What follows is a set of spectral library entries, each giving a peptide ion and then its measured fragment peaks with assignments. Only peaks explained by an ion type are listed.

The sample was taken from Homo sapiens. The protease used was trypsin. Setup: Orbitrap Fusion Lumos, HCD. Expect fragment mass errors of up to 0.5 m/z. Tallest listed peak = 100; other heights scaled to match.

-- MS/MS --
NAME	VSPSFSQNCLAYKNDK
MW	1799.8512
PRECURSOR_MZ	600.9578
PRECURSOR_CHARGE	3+
      m/e intensity       ion
    129.1        28  y(1)-H2O
    136.1        17 immonium Y
    147.1        20      y(1)
    159.1        27      a(2)
    187.1        21      b(2)
    244.2        22  y(2)-H2O
    376.2        14      y(3)
    504.2        15      y(4)
    539.1       100  y(14)+++
    642.5        30   y(11)++
    667.3        18      y(5)
    738.4        28      y(6)
    759.5        48   y(13)++
    808.0        59   y(14)++
    851.5        22 y(7) or y(15)++
Probability correct: 99%

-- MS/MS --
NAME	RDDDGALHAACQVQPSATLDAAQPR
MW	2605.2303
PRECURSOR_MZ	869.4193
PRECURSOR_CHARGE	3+
      m/e intensity       ion
    129.2        17      a(1)
    175.1        27      y(1)
    387.1        13      b(3)
    441.1        13    b(8)++
    476.3        19    b(9)++
    512.2        19   b(10)++
    542.3        14      y(5)
    563.3        23   b(11)++
    627.3        57   b(12)++
    657.1        22      y(6)
    676.9        39   b(13)++
    712.7        19  b(21)+++
    743.3        23      b(7)
   1109.4        13 y(11)-NH3
   1126.5       100     y(11)
   1127.5        49 y(11) isotope
   1254.6        17     y(12)
Probability correct: 99%